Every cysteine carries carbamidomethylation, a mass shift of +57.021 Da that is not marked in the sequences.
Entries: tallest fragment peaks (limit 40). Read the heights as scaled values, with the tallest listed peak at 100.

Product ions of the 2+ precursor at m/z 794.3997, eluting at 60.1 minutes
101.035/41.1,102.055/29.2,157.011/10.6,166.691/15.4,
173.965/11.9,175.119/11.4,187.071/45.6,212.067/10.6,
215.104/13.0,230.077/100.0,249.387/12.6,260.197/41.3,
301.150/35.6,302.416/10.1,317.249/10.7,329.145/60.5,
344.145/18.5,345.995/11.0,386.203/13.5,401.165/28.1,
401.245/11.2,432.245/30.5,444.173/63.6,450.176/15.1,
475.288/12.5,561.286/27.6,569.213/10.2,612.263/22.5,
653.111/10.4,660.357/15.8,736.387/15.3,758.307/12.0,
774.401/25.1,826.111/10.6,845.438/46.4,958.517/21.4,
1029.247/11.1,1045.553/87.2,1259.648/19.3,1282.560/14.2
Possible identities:
1) [+43.0058]-GEVDVSLANVEGDLK (99%)
Modified residues: carbamylation on the N-terminus
Formula: C66H110N18O27
Calculated monoisotopic mass: 1586.7788 Da
Error: +3.8 ppm
Share of listed intensity explained: 79%
Bonds covered: 12 of 14
Source protein: Neuroblast differentiation-associated protein AHNAK (AHNAK, Q09666)
Protein positions: 3235-3249
Identified fragments: {"b2": 230.077, "y10": 1045.553, "b4": 444.173, "b3": 329.145, "y8": 845.438, "int(EG)": 187.071, "y2": 260.197, "b1": 101.035, "a3": 301.150, "y4": 432.245, "immonium E": 102.055, "int(VEGD)": 401.165, "y5": 561.286, "y7": 774.401, "b6-H2O": 612.263, "y9": 958.517, "y12": 1259.648, "int(EVD)": 344.145, "y6": 660.357, "int(SLAN)": 386.203, "int(VD)": 215.104, "b2-H2O": 212.067}

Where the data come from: Origin (species): Homo sapiens. The digesting enzyme was trypsin. The method of fragmentation was HCD.